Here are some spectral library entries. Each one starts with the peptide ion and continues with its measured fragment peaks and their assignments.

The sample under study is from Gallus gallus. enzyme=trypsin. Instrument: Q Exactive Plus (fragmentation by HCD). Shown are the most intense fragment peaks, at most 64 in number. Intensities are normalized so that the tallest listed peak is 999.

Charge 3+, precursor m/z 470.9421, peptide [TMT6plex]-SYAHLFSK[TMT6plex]
110.071 <999> Imm-H
110.077 <19>
120.081 <82> Imm-F
136.076 <16> Imm-Y
188.159 <11>
223.155 <18> y2-H2O(2+)
230.170 <143> cleaved tag
233.164 <30>
248.180 <23>
251.150 <12> int. HL
317.201 <58> b1
322.689 <29>
330.686 <89>
344.683 <216> b4(2+)
358.229 <11>
376.275 <124> y1
387.228 <13>
401.226 <21> b5(2+)
452.270 <40> a2
463.307 <273> y2
479.271 <14>
480.264 <198> b2
497.291 <11>
523.306 <115> a3
550.298 <28>
551.301 <699> b3
592.364 <14> y3-H2O
609.375 <11>
610.375 <330> y3
660.365 <60> a4
688.359 <105> b4
723.458 <99> y4
Confidence: 0.99

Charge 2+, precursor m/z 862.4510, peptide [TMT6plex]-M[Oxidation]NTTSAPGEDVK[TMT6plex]
188.159 <14>
218.637 <11>
230.170 <114> cleaved tag
285.212 <19>
313.206 <12>
330.234 <17>
373.238 <30>
376.274 <87> y1
377.204 <15> b1
399.147 <15> int. PGED
427.251 <25> b2-CH4SO
475.343 <200> y2
491.242 <11> b2
500.297 <13>
528.299 <22> b3-CH4SO
590.368 <39> y3
592.297 <17> b3
629.340 <27> b4-CH4SO
665.097 <12>
688.376 <13>
716.375 <68> b5-CH4SO
717.361 <12>
759.413 <21> y5-NH3
769.398 <30>
780.369 <18> b5
787.416 <78> b6-CH4SO
794.432 <11>
794.934 <74>
808.437 <28>
821.439 <58>
829.947 <72>
830.449 <999> precursor-CH4SO(2+)
851.408 <31> b6
853.432 <18> precursor-H2O(2+)
854.929 <15>
873.485 <175> y6
944.527 <50> y7
1031.555 <45> y8
1070.532 <11> b9-CH4SO
1132.593 <37> y9
1185.555 <94> b10-CH4SO
1186.542 <13>
1233.611 <14>
1249.538 <21> b10
1284.617 <12> b11-CH4SO
1347.677 <31> y11
1430.701 <19>
1484.760 <15>
1501.734 <32>
1502.778 <73>
1504.751 <21>
1566.724 <20>
1766.725 <12>
Confidence: 0.99